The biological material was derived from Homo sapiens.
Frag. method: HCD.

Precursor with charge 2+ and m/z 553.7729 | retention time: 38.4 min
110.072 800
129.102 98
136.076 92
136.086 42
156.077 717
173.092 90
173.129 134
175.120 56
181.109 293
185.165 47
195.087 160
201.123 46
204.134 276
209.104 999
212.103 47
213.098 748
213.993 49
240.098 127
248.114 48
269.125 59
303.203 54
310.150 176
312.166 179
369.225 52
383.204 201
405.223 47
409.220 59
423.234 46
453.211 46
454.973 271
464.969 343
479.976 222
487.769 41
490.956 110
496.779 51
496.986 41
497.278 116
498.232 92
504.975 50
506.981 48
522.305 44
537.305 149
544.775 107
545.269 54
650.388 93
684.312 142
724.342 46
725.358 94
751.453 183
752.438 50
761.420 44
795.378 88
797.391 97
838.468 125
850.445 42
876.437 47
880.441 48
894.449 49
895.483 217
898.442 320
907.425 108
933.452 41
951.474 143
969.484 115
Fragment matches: 156.077: y(1) +H, 213.098: y(2) +G, 312.166: y(3) +V, 383.204: y(4) +A, 498.232: y(5) +D, 684.312: y(6) +W, 797.391: y(7) +L, 898.442: y(8) +T, 969.484: y(9) +A, 209.104: b(2) +HA, 310.150: b(3) +T, 423.234: b(4) +L, 724.342: b(6) +WD, 795.378: b(7) +A, 894.449: b(8) +V, 951.474: b(9) +G, 195.087: y(2)-H2O, 405.223: b(4)-H2O, 876.437: b(8)-H2O, 933.452: b(9)-H2O, 181.109: a(2), 173.092: int AT, 110.072: immonium H
Peptide call: HATLWDAVGH
Confidence: 0.99
Other contenders: n/a
Theoretical neutral mass: 1105.5305 Da | Mass error: +0.7 ppm | Explained intensity: 59% | Bond coverage: 9 of 9 | From protein: Echinoderm microtubule-associated protein-like 1 (EML1, O00423) | Protein's organism: Homo sapiens | Stretches of unproven order: none